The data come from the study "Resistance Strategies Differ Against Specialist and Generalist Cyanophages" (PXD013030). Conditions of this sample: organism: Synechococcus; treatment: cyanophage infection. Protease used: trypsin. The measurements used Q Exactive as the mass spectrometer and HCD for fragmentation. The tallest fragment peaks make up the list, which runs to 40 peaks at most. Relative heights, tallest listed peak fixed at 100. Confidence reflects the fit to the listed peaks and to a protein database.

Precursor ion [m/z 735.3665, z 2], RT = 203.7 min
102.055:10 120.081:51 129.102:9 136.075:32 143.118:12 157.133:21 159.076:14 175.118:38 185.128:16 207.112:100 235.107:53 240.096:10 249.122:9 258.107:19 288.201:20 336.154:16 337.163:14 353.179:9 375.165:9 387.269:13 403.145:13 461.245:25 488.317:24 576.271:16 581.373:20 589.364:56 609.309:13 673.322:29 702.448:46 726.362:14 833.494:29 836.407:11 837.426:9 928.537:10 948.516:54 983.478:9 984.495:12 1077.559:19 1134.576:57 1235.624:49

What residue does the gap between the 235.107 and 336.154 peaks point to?
Subtraction gives 101.047, which matches the residue mass of threonine (T) (101.048).

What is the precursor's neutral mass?
The neutral mass is 1468.718 Da, from (m/z − 1.00728) × 2.

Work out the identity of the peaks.
y1+ +R = 175.118, y2+ +L = 288.201, y3+ +V = 387.269, y4+ +T = 488.317, y5+ +T = 589.364, y6+ +L = 702.448, y7+ +M = 833.494, y8+ +D = 948.516, y9+ +E = 1077.559, y10+ +G = 1134.576, y11+ +T = 1235.624, b2+ +SF = 235.107, b3+ +T = 336.154, y11-H2O++ = 609.309, b4-H2O+ = 375.165, a2+ = 207.112, parent-H2O++ = 726.362, internal TG = 159.076, internal FT = 249.122, internal TGED = 403.145, immonium E = 102.055, immonium F = 120.081

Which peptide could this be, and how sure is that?
1. SFTGEDMLTTVLR (confident, 99%)

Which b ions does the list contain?
b2 and b3.